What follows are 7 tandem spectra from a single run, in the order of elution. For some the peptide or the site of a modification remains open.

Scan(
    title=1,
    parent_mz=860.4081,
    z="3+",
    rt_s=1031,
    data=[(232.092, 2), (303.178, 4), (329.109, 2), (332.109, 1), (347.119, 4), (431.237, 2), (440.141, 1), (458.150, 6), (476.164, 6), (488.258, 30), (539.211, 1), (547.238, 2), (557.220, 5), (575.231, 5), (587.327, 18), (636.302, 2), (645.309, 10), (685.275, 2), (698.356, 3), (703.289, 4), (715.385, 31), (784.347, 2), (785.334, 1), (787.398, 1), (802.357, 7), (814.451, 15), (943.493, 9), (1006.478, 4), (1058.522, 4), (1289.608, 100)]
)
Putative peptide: unassigned
Neutral mass: 2578.202 Da

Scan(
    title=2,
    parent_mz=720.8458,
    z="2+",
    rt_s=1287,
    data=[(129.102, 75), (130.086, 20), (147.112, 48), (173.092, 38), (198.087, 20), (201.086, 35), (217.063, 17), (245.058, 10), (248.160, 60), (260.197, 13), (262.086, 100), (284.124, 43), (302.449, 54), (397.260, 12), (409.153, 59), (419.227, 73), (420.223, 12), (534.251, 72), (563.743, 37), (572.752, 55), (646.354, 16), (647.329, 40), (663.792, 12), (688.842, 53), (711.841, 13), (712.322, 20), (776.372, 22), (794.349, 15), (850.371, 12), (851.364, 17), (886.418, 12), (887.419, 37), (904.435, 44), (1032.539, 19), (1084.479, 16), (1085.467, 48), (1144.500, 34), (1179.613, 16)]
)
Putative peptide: M(+15.99)NFKQELN(+0.98)GNTK (prob. 0.95)
Modified residues: oxidation on M1 and deamidation on N8; From protein: Apolipoprotein B-100 (APOB, P04114); Neutral mass: 1439.677 Da; Residues whose order the peaks leave open: M1-N2, G9-N10
Peak labels:
- y1-H2O, 129.102
- y1-NH3, 130.086
- y1, 147.112
- b2-CH4SO, 198.087
- b2-NH3, 245.058
- y2, 248.160
- b2, 262.086
- b3, 409.153
- y4, 419.227
- y5, 534.251
- y6, 647.329
- precursor-CH4SO 2+, 688.842
- precursor-H2O 2+, 711.841
- precursor-NH3 2+, 712.322
- y7, 776.372
- b6, 794.349
- y8-H2O, 886.418
- y8-NH3, 887.419
- y8, 904.435
- y9, 1032.539
- y10, 1179.613

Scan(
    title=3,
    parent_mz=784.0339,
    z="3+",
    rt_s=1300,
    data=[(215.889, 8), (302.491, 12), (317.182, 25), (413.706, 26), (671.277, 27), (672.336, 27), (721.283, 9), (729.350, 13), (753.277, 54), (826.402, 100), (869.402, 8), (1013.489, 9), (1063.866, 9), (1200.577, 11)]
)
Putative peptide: none found
Neutral mass: 2349.080 Da

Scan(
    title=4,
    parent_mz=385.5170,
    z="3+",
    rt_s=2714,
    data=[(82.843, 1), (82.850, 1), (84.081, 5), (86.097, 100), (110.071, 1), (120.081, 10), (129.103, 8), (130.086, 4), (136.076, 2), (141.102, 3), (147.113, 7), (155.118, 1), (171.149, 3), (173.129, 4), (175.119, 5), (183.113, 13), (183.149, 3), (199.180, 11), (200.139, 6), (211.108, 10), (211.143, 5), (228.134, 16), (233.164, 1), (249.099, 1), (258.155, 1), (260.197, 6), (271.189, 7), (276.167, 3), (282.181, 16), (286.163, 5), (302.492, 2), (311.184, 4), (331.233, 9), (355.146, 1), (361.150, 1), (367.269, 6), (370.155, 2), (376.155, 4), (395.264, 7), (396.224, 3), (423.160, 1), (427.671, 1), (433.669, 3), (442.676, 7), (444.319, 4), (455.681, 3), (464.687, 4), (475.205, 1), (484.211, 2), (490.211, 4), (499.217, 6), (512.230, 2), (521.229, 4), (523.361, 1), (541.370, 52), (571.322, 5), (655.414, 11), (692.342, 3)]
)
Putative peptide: not identified
Neutral mass: 1153.529 Da

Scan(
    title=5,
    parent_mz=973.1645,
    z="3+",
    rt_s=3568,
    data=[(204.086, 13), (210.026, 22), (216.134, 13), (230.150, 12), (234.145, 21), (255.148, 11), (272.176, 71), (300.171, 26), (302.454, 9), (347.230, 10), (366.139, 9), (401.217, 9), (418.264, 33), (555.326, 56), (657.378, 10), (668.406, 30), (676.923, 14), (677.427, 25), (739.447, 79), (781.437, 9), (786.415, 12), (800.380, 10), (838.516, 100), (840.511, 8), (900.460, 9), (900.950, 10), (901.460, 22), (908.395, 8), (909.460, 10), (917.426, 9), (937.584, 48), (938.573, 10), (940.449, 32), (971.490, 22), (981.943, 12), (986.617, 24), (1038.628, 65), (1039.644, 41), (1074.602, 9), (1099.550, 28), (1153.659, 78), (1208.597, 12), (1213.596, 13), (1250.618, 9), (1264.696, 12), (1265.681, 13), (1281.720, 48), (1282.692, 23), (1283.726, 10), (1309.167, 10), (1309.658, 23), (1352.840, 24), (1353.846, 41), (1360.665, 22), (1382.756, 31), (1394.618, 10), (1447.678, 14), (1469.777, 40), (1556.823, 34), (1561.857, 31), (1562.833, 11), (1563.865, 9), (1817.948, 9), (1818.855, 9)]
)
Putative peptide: WITKQQ(+0.98)NAQGGFSSTQDTVVALHALSK via the M+1 peak (prob. 0.90)
Modified residues: deamidation on Q6; From protein: Alpha-2-macroglobulin (A2M, P01023); Neutral mass: 2916.472 Da (M+1 peak); Residues whose order the peaks leave open: W1-I2, K4-Q5, S26-K27
Peak labels:
- y2-H2O, 216.134
- internal-TK, 230.150
- y2, 234.145
- a2, 272.176
- b2, 300.171
- y3, 347.230
- b3, 401.217
- y4, 418.264
- y5, 555.326
- b5, 657.378
- y6, 668.406
- y7, 739.447
- b6, 786.415
- y8, 838.516
- b7, 900.460
- y18-NH3 2+, 900.950
- y18-NH3 2+ 13C, 901.460
- y18 2+, 909.460
- y9, 937.584
- b8, 971.490
- b18-NH3 2+, 981.943
- y10, 1038.628
- b9, 1099.550
- y11, 1153.659
- b11, 1213.596
- y12-NH3, 1264.696
- y12, 1281.720
- y25 2+, 1309.167
- y25 2+ 13C, 1309.658
- b12, 1360.665
- y13, 1382.756
- b13, 1447.678
- y14, 1469.777
- y15, 1556.823
- y18, 1817.948

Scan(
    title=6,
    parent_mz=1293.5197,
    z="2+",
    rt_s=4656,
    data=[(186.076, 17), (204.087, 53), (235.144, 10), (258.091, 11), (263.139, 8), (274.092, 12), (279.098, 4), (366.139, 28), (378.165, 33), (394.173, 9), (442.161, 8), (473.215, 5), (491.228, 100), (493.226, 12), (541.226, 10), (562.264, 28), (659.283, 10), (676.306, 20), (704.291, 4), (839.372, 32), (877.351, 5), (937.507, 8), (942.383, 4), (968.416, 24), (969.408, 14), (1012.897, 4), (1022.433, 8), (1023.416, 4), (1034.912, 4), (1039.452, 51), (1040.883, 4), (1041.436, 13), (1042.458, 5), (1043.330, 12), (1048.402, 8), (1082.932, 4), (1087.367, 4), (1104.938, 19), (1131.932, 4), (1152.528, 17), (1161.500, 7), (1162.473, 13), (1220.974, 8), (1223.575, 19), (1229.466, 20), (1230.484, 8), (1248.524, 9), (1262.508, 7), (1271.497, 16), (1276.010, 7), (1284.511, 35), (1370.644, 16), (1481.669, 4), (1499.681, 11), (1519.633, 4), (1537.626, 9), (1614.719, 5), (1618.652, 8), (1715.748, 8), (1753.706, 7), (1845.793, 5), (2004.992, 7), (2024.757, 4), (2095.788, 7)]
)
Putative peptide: VYDYYETDEFAIAEYNAPC(+57.02)SK plus a calcium ion in place of two protons (+37.947 Da), site not determined (prob. 0.90)
From protein: Alpha-2-macroglobulin (A2M, P01023); Neutral mass: 2585.025 Da
Peak labels:
- a2, 235.144
- internal-PC(+57.02), 258.091
- b2, 263.139
- internal-YD, 279.098
- b3, 378.165
- y3, 394.173
- internal-YDY, 442.161
- y4-H2O, 473.215
- y4, 491.228
- b4, 541.226
- y5, 562.264
- y6-NH3, 659.283
- y6, 676.306
- b5, 704.291
- y7, 839.372
- y8, 968.416
- y9-NH3, 1022.433
- y17 2+, 1023.416
- y9, 1039.452
- b8, 1087.367
- y18 2+, 1104.938
- y10, 1152.528
- y19 2+, 1162.473
- y11, 1223.575
- precursor-H2O 2+, 1284.511
- y12, 1370.644
- y13-H2O, 1481.669
- y13, 1499.681
- y14, 1614.719
- b13, 1618.652
- y15, 1715.748
- b16, 2024.757
- b17, 2095.788

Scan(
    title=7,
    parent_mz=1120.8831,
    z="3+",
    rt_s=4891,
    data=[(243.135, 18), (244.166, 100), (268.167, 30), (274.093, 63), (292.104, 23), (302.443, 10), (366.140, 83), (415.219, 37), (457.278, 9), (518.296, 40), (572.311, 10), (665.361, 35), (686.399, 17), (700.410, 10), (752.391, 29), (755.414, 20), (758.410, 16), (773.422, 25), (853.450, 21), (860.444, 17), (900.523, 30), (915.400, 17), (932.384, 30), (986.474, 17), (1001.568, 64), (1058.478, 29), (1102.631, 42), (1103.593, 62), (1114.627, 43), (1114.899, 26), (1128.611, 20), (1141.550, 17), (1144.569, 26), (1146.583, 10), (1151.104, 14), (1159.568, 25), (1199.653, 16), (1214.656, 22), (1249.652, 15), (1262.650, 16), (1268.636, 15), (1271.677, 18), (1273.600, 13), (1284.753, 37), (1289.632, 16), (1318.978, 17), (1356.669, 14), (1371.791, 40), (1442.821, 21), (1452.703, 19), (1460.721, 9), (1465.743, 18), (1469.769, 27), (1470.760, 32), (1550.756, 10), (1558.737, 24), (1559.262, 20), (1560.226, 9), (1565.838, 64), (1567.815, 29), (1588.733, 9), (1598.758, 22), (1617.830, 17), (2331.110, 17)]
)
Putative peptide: ESDEETQIKVNWEEEAASGLLTSLKDNVPK via the M+1 peak (prob. 0.20); else ESDEETQIKVN(+0.98)WEEEAASGLLTSLKDNVPK (prob. 0.10)
Neutral mass: 3359.627 Da (M+1 peak)
Peak labels, assuming the first:
- y2, 244.166
- y4, 457.278
- y5, 572.311
- y13 2+, 686.399
- y6, 700.410
- y8, 900.523
- b15-NH3 2+, 915.400
- b8, 932.384
- y9, 1001.568
- y10, 1114.627
- precursor-NH3 3+, 1114.899
- b10-H2O, 1141.550
- b10, 1159.568
- y22 2+, 1214.656
- y23-NH3 2+, 1262.650
- b11, 1273.600
- y12, 1284.753
- y13, 1371.791
- y14, 1442.821
- b28 2+, 1558.737
- b13, 1588.733
- b29-NH3 2+, 1598.758

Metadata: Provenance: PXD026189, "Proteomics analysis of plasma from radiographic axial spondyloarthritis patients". This one is from Homo sapiens. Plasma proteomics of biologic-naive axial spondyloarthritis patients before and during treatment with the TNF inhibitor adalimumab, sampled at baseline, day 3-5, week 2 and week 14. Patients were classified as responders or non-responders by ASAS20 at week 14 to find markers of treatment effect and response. Peptides were generated by digestion with trypsin. For these measurements the instrument was Q Exactive HF.